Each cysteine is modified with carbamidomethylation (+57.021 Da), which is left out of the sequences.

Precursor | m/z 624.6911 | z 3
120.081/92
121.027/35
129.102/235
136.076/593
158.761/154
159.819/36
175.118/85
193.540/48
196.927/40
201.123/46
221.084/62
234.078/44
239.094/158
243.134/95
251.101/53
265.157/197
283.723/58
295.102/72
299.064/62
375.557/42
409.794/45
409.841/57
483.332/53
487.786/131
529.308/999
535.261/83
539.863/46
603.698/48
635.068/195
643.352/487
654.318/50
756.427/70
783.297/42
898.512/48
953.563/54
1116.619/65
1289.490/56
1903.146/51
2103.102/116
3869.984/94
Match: IKQLIELDYLNPGSIR (0.90)
Modifications: none | Mass error: -0.1 ppm | Bonds covered: 6 of 15 | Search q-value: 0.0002 | From protein: Probable ATP-dependent RNA helicase DDX20 (DDX20, Q9UHI6) | Residues: 191-206 | Measured neutral mass: 1871.051 Da | Order taken from the database: I1-L4, I5-D8, P12-I15
Ion assignments:
120.081/92 ?
121.027/35 ?
129.102/235 ?
136.076/593 imm. Y
158.761/154 ?
159.819/36 ?
175.118/85 y1
193.540/48 ?
196.927/40 ?
201.123/46 int SI
221.084/62 ?
234.078/44 ?
239.094/158 ?
243.134/95 int IE
251.101/53 ?
265.157/197 y5(2+)
283.723/58 ?
295.102/72 ?
299.064/62 ?
375.557/42 ?
409.794/45 ?
409.841/57 ?
483.332/53 b4
487.786/131 ?
529.308/999 y5
535.261/83 ?
539.863/46 ?
603.698/48 ?
635.068/195 ?
643.352/487 y6
654.318/50 ?
756.427/70 y7
783.297/42 ?
898.512/48 ?
953.563/54 b8
1116.619/65 b9
1289.490/56 ?
1903.146/51 ?
2103.102/116 ?
3869.984/94 ?

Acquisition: In terms of species, the sample is from Homo sapiens. Conditions of this sample: strain: HCT116; material: cells; treatment: DSP crosslinking; extract: immunoprecipitation, on-bead tryptic digest. Proteolysis: trypsin. Acquisition instrument: Q Exactive Plus. Peaks come from MaxQuant's processed lists, in which most multiply charged fragments are given as 1+.